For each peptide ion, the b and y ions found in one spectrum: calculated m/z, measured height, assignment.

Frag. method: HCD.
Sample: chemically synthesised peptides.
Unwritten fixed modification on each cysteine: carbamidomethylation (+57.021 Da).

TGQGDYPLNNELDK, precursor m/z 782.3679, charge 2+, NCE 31
(147.113,17) = y1
(159.076,20) = b2
(262.140,19) = y2
(287.135,18) = b3
(344.156,7) = b4
(375.224,8) = y3
(459.183,16) = b5
(471.748,11) = y8++
(504.266,5) = y4
(553.280,4) = y9++
(618.309,13) = y5
(622.247,8) = b6
(703.333,1) = y12++
(732.352,15) = y6
(832.384,1) = b8
(845.436,8) = y7
(942.489,100) = y8
(1060.469,1) = b10
(1105.552,23) = y9
(1189.512,1) = b11
(1220.579,9) = y10
(1277.601,20) = y11
(1462.681,1) = y13

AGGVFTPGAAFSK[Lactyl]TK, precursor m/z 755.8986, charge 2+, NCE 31
(129.066,18) = b2
(147.113,56) = y1
(186.087,81) = b3
(248.160,29) = y2
(285.156,98) = b4
(432.224,40) = b5
(489.766,34) = y9++
(533.272,20) = b6
(535.309,33) = y4
(540.290,2) = y10++
(682.377,36) = y5
(691.869,7) = y13++
(720.380,24) = y14++
(753.414,2) = y6
(824.451,8) = y7
(829.420,8) = b10
(978.525,100) = y9
(1063.521,6) = b12
(1079.573,2) = y10
(1226.642,10) = y11
(1263.637,3) = b13
(1325.710,1) = y12

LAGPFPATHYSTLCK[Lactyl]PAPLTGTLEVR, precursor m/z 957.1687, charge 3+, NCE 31
(175.119,15) = y1
(185.128,3) = b2
(242.150,6) = b3
(274.187,11) = y2
(339.203,3) = b4
(388.219,1) = y7++
(403.230,2) = y3
(444.761,1) = y8++
(486.271,1) = b5
(493.287,22) = y9++
(516.314,7) = y4
(528.806,3) = y10++
(577.332,5) = y11++
(617.362,1) = y5
(622.309,1) = b12++
(674.383,10) = y6
(677.390,6) = y12++
(678.851,1) = b13++
(755.409,1) = b8
(775.431,19) = y7
(858.924,1) = b15++
(888.515,9) = y8
(892.468,2) = b9
(985.568,60) = y9
(1055.531,5) = b10
(1056.605,11) = y10
(1058.049,1) = y18++
(1142.563,1) = b11
(1153.658,100) = y11
(1243.611,4) = b12
(1343.189,1) = y24++
(1353.774,6) = y12
(1356.695,10) = b13

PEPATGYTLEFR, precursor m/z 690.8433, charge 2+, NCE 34
(175.119,21) = y1
(227.103,32) = b2
(322.187,18) = y2
(324.155,2) = b3
(395.193,2) = b4
(451.230,5) = y3
(496.240,1) = b5
(564.314,6) = y4
(577.796,15) = y10++
(642.317,1) = y11++
(665.362,19) = y5
(828.425,13) = y6
(885.446,40) = y7
(986.494,67) = y8
(1057.531,37) = y9
(1154.584,100) = y10
(1283.627,5) = y11